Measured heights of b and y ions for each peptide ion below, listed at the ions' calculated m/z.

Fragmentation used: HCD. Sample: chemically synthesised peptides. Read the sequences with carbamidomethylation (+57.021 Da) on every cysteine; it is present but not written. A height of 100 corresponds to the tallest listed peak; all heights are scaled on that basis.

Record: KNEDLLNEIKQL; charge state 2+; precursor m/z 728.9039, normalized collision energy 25
-----
(663.357,100) (b11^2)
(1069.552,69) (b9)
(1197.647,56) (b10)
(260.160,55) (y2)
(388.255,52) (y3)
(956.468,32) (b8)
(713.383,23) (b6)
(487.215,20) (b4)
(744.425,16) (y6)
(600.299,16) (b5)
(501.340,16) (y4)
(1328.706,14) (y11)
(607.835,14) (y10^2)
(970.593,11) (y8)
(827.426,11) (b7)
(857.509,9) (y7)
(372.188,6) (b3)
(1214.663,5) (y10)
(599.327,5) (b10^2)
(630.382,5) (y5)
(1085.620,5) (y9)
(478.738,4) (b8^2)
(664.856,2) (y11^2)
(535.280,1) (b9^2)
-----

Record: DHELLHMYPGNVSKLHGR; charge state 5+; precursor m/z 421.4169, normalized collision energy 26
-----
(520.237,100) (b8^2)
(349.209,93) (y6^2)
(398.743,47) (y7^2)
(438.705,42) (b7^2)
(597.274,35) (b10^2)
(482.283,32) (y4)
(373.185,30) (b6^2)
(455.764,26) (y8^2)
(369.199,25) (y3)
(654.296,15) (b11^2)
(232.140,14) (y2)
(484.275,14) (y9^2)
(253.093,13) (b2)
(305.693,11) (y5^2)
(532.802,11) (y10^2)
(697.410,10) (y6)
(745.363,8) (b6)
(1039.467,8) (b8)
(266.164,8) (y7^3)
(175.119,8) (y1)
(608.304,7) (b5)
(355.537,7) (y10^3)
(876.403,6) (b7)
(241.645,6) (y4^2)
(495.220,5) (b4)
(382.136,5) (b3)
(233.142,5) (y6^3)
(568.763,4) (b9^2)
(610.378,4) (y5)
(304.179,3) (y8^3)
-----

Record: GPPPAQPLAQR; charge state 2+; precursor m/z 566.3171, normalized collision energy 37
-----
(977.553,100) (y9)
(880.500,73) (y8)
(155.081,58) (b2)
(489.280,27) (y9^2)
(584.352,26) (y5)
(783.447,10) (y7)
(252.134,8) (b3)
(712.410,5) (y6)
(440.754,5) (y8^2)
(175.119,5) (y1)
(374.215,2) (y3)
(537.806,2) (y10^2)
(548.283,1) (b6)
(349.187,1) (b4)
(303.178,1) (y2)
(487.299,1) (y4)
(420.224,1) (b5)
-----

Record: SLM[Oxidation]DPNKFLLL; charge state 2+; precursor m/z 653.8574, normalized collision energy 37
-----
(949.445,100) (b8)
(245.186,65) (y2)
(1062.529,56) (b9)
(802.376,35) (b7)
(132.102,35) (y1)
(201.123,32) (b2)
(463.186,25) (b4)
(674.281,16) (b6)
(844.529,11) (y7)
(348.159,7) (b3)
(475.226,7) (b8^2)
(560.238,6) (b5)
(1175.613,6) (b10)
(401.692,5) (b7^2)
(633.433,5) (y5)
-----

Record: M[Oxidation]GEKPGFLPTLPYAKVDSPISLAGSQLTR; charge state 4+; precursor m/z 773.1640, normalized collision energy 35
-----
(661.363,100) (y6)
(732.400,65) (y7)
(932.516,33) (y9)
(876.428,30) (b8)
(175.119,18) (y1)
(604.341,16) (y5)
(763.344,13) (b7)
(845.484,12) (y8)
(952.018,12) (y18^2)
(334.107,11) (b3)
(276.167,9) (y2)
(1187.613,9) (b11)
(537.768,8) (b10^2)
(389.251,8) (y3)
(438.718,8) (b8^2)
(205.064,7) (b2)
(1142.653,7) (y11)
(858.449,7) (b25^3)
(620.990,7) (b17^3)
(1074.529,6) (b10)
(517.309,6) (y4)
(487.244,6) (b9^2)
(974.498,6) (b18^2)
(1344.712,5) (y13)
(1443.780,5) (y14)
(1229.685,5) (y12)
(930.982,5) (b17^2)
(462.202,4) (b4)
(972.512,4) (b28^3)
(1045.600,3) (y10)
(594.310,3) (b11^2)
(1123.082,3) (b21^2)
(786.441,3) (y15^2)
(382.176,3) (b7^2)
(1107.610,3) (y21^2)
(873.468,3) (b16^2)
(821.960,2) (y16^2)
(616.276,2) (b6)
(366.704,2) (y7^2)
(1447.729,2) (b13)
(829.438,2) (b24^3)
(810.431,2) (b23^3)
(423.246,1) (y8^2)
-----

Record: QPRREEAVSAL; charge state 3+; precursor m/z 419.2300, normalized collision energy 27
-----
(562.794,100) (b10^2)
(527.275,60) (b9^2)
(132.102,38) (y1)
(483.759,10) (b8^2)
(203.139,6) (y2)
(434.225,4) (b7^2)
(398.707,2) (b6^2)
(334.185,1) (b5^2)
-----